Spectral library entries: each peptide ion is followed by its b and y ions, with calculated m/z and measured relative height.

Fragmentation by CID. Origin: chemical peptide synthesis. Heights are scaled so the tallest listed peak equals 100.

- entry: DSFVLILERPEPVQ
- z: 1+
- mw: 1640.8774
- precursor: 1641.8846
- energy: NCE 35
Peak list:
562.287  3 = b5
569.293  2 = y5
675.371  3 = b6
725.394  11 = y6
788.455  1 = b7
854.437  1 = y7
917.498  2 = b8
967.521  2 = y8
1073.599  12 = b9
1080.605  2 = y9
1170.652  3 = b10
1193.689  2 = y10
1292.757  2 = y11
1299.694  45 = b11
1439.826  3 = y12
1495.816  11 = b13
1526.858  100 = y13

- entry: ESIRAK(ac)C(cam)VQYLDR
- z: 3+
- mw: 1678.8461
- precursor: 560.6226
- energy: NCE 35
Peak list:
175.119  5 = y1
283.650  7 = y4^2
290.146  16 = y2
347.680  12 = y5^2
364.208  14 = b6^2
397.214  10 = y6^2
403.230  43 = y3
444.224  9 = b7^2
477.229  16 = y7^2
486.267  3 = b4
493.758  31 = b8^2
557.304  1 = b5
566.293  75 = y4
597.800  4 = y9^2
639.319  12 = b10^2
675.851  13 = y10^2
694.352  100 = y5
695.861  4 = b11^2
727.410  5 = b6
732.393  8 = y11^2
753.375  4 = b12^2
775.909  3 = y12^2
793.420  24 = y6
887.440  4 = b7
953.451  29 = y7
986.509  4 = b8

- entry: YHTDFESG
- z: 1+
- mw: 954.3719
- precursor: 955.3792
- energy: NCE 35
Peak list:
301.130  11 = b2
402.177  8 = b3
439.182  1 = y4
517.204  13 = b4
655.257  10 = y6
664.273  31 = b5
792.316  9 = y7
793.315  100 = b6
880.347  46 = b7

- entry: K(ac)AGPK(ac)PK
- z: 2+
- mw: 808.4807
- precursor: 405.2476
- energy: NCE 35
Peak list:
147.113  7 = y1
198.616  1 = b4^2
242.150  33 = b2
244.166  61 = y2
283.668  2 = b5^2
284.676  6 = y5^2
299.171  16 = b3
320.195  3 = y6^2
332.195  1 = b6^2
396.224  29 = b4
414.271  3 = y3
511.324  14 = y4
566.330  73 = b5
568.345  100 = y5
639.382  18 = y6
663.382  3 = b6

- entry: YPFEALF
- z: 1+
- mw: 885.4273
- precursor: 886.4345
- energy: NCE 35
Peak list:
408.192  8 = b3
479.250  3 = y4
537.234  23 = b4
608.271  43 = b5
626.318  1 = y5
721.356  100 = b6
723.371  4 = y6

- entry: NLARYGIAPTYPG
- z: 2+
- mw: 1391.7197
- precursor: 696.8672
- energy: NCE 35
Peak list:
228.134  2 = b2
299.171  1 = b3
336.155  9 = y3
455.272  4 = b4
529.293  5 = b10^2
534.256  81 = y5
583.304  5 = y11^2
605.293  39 = y6
610.825  88 = b11^2
618.336  4 = b5
639.846  2 = y12^2
659.351  24 = b12^2
675.357  7 = b6
718.377  1 = y7
775.398  2 = y8
788.441  46 = b7
859.478  100 = b8
938.462  5 = y9
956.531  2 = b9
1057.579  12 = b10
1094.563  4 = y10
1165.600  5 = y11
1220.642  89 = b11

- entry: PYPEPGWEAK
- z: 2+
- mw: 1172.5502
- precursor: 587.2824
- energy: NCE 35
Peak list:
261.123  20 = b2
457.224  27 = y8^2
487.219  4 = b4
538.756  4 = y9^2
687.346  11 = y6
816.389  1 = y7
913.441  100 = y8
956.415  2 = b8

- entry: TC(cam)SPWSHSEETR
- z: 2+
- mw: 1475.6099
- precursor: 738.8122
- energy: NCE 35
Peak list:
262.086  12 = b2
276.167  39 = y2
349.118  12 = b3
379.675  2 = y6^2
405.209  11 = y3
423.191  2 = y7^2
428.674  2 = b7^2
446.170  2 = b4
516.231  9 = y8^2
534.252  13 = y4
536.711  2 = b9^2
564.757  98 = y9^2
601.233  2 = b10^2
608.273  100 = y10^2
621.284  53 = y5
632.250  8 = b5
651.756  3 = b11^2
688.288  18 = y11^2
719.282  4 = b6
758.343  46 = y6
845.375  72 = y7
856.341  15 = b7
943.373  8 = b8
1031.454  15 = y8
1072.415  12 = b9
1128.507  96 = y9
1201.458  43 = b10
1215.539  38 = y10
1302.505  4 = b11

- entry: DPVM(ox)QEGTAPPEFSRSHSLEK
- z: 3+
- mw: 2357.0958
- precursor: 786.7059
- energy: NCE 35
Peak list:
276.155  4 = y2
312.155  7 = b3
389.239  2 = y3
428.735  2 = y7^2
459.191  9 = b4
472.251  3 = y8^2
476.271  4 = y4
545.786  4 = y9^2
587.249  10 = b5
610.307  2 = y10^2
613.330  6 = y5
658.833  7 = y11^2
700.362  4 = y6
707.360  91 = y12^2
716.292  30 = b6
742.878  34 = y13^2
773.313  7 = b7
793.402  3 = y14^2
821.913  92 = y15^2
829.878  1 = b15^2
856.464  4 = y7
873.394  3 = b16^2
874.361  4 = b8
886.434  57 = y16^2
941.923  38 = b17^2
943.496  3 = y8
945.398  15 = b9
950.463  60 = y17^2
985.439  3 = b18^2
1023.981  100 = y18^2
1041.981  6 = b19^2
1042.451  6 = b10
1073.515  15 = y19^2
1090.564  2 = y9
1106.502  6 = b20^2
1122.042  2 = y20^2
1316.659  2 = y11
1413.712  2 = y12

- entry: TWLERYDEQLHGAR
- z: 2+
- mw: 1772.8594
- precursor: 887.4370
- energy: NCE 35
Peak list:
288.134  5 = b2
303.178  3 = y3
401.218  2 = b3
440.236  9 = y4
530.261  2 = b4
547.251  2 = b8^2
553.320  5 = y5
611.280  1 = b9^2
622.810  38 = y10^2
681.379  34 = y6
686.362  7 = b5
687.331  6 = y11^2
736.352  5 = b11^2
743.873  3 = y12^2
764.863  12 = b12^2
800.381  8 = b13^2
810.422  100 = y7
836.913  3 = y13^2
849.425  7 = b6
925.449  10 = y8
964.452  91 = b7
1088.512  18 = y9
1093.495  23 = b8
1221.553  6 = b9
1334.638  13 = b10
1471.696  6 = b11
1528.718  2 = b12
1599.755  6 = b13

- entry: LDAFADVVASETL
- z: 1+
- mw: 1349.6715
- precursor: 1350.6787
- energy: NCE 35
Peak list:
518.261  1 = b5
520.261  3 = y5
619.330  11 = y6
633.288  3 = b6
718.398  15 = y7
732.356  24 = b7
831.425  59 = b8
833.425  4 = y8
902.462  69 = b9
904.462  5 = y9
989.494  24 = b10
1051.531  3 = y10
1118.536  68 = b11
1122.568  3 = y11
1219.584  100 = b12
1237.595  4 = y12